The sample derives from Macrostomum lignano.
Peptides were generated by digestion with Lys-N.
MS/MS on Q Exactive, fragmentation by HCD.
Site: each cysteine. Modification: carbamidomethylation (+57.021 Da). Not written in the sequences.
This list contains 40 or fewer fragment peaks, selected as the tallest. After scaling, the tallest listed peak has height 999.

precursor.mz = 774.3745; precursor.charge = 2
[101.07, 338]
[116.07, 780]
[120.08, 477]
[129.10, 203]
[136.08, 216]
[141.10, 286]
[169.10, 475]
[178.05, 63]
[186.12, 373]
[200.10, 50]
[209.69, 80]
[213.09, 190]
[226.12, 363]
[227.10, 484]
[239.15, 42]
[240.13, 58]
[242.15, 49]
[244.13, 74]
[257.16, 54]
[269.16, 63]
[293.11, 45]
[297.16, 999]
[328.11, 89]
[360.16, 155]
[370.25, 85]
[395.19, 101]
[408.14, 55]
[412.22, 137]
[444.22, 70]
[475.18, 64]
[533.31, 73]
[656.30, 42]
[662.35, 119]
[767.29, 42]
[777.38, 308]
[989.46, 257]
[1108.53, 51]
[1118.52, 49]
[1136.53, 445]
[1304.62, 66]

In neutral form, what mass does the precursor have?
Taking the proton mass 1.00728 off the m/z and then multiplying by 2 gives 1546.734 Da.

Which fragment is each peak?
ion	m/z
y3-H2O	297.16
y1	116.07
y2-NH3	227.10
immonium F	120.08
PA internal	169.10
b9	1136.53
y2-H2O	226.12
immonium Q	101.07
b6	777.38
PA-CO internal	141.10
b8	989.46
immonium Y	136.08
DP internal	213.09
PDF internal	360.16
y4	412.22
b5	662.35
y4-NH3	395.19
DPD internal	328.11
b3	370.25
y2	244.13
b4	533.31
FPAQ internal	444.22
b11	1304.62
DPDF internal	475.18
b2-NH3	240.13
YED internal	408.14
b2	257.16
a9	1108.53
AQ internal	200.10
QL internal	242.15
b9-H2O	1118.52
YE internal	293.11
y6-H2O	656.30
b2-H2O	239.15

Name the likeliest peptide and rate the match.
1) KQLYEDPDFPAQP: almost certain, 99%